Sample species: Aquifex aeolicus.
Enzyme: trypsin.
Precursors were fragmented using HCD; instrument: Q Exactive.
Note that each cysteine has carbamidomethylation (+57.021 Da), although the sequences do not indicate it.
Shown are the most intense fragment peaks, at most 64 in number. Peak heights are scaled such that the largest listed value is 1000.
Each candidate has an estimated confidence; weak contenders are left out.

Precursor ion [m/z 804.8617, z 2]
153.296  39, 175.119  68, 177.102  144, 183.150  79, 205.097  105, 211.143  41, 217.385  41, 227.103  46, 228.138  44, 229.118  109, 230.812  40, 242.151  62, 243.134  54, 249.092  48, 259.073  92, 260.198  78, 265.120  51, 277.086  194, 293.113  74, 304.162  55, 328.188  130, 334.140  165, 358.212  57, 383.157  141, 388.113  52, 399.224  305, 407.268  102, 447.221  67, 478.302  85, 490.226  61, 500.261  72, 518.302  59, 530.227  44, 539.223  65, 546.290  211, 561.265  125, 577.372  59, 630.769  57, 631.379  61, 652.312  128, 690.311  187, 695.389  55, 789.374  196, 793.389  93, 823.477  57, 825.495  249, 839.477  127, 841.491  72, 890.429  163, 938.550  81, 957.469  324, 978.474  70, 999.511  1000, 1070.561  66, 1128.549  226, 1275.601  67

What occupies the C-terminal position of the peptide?
That is arginine (R).

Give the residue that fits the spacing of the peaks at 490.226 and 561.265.
Gap of 71.039 observed, consistent with residue mass 71.037 for alanine (A).

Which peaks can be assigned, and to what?
mz,ion
175.119,y(1)
177.102,a(2)
205.097,b(2)
304.162,y(2)
334.140,b(3)
490.226,y(4)
500.261,y(9)(2+)
561.265,y(5)
690.311,y(6)
789.374,y(7)
999.511,y(9)
1128.549,y(10)
1275.601,y(11)

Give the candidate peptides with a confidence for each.
GFEM[Oxidation]EPIVEAGEER [high, 99%]

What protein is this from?
DNA-directed RNA polymerase subunit beta' (rpoC, O67763), residues 933 to 946.

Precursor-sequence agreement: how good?
-3.0 ppm, based on a calculated m/z of 804.8641.

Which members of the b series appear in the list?
b2 and b3.

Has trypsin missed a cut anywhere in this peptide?
No.